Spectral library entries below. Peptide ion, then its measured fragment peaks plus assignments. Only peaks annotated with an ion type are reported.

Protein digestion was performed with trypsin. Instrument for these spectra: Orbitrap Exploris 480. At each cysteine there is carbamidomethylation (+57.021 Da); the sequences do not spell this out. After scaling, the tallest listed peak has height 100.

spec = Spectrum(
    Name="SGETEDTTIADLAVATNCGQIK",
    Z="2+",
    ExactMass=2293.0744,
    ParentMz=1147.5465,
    Mz=[891.431,1360.685,990.493,820.395,1289.647,803.300,1061.530,719.350,1473.787,1174.602,916.399,274.102,445.282,702.258],
    i=[100.0,79.5,56.1,52.8,52.3,49.0,38.7,38.4,33.7,26.5,24.5,24.5,24.4,17.8],
    annotation=["y8","y13","y9","y7","y12","b8-H2O","y10","y6","y14","y11","b9-H2O","b3","y4","b7-H2O"]
)
Confidence: firm

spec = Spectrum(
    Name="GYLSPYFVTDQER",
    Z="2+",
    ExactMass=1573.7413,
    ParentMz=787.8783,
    Mz=[1154.543,136.075,193.096,175.119,221.092,1241.566,894.430,120.080,201.123,747.360,233.128,648.293,334.175,261.123,1057.485,432.220,173.128,408.191,421.207,577.776,1354.664],
    i=[100.0,47.3,44.3,44.2,43.8,39.5,38.9,35.0,24.9,23.7,22.5,21.6,20.0,20.0,19.5,16.6,12.3,9.5,9.1,9.1,8.0],
    annotation=["y9","Imm-Y","a2","y1","b2","y10","y7","Imm-F","int LS","y6","int PY-CO","y5","b3","int PY","y8","y3","int LS-CO","int PYF","b4","y9++","y11"]
)
Confidence: firm

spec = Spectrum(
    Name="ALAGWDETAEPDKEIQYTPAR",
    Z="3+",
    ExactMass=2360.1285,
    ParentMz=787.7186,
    Mz=[157.132,1317.669,185.127,175.117,1089.506,159.091,932.444,659.339,136.075,1053.491,1089.012,931.936,809.906,735.375,1446.729,848.450,977.500,343.208,607.319],
    i=[100.0,64.7,60.3,39.2,36.7,29.2,28.3,28.1,27.4,26.5,22.4,22.1,21.6,18.4,17.8,16.1,15.1,13.3,11.8],
    annotation=["a2","y11","b2","y1","y19++ iso1","Imm-W","y16++ iso1","y11++","Imm-Y","y18++","y19++","y16++","y14++","y6","y12","y7","y8","y3","y5"]
)
Confidence: firm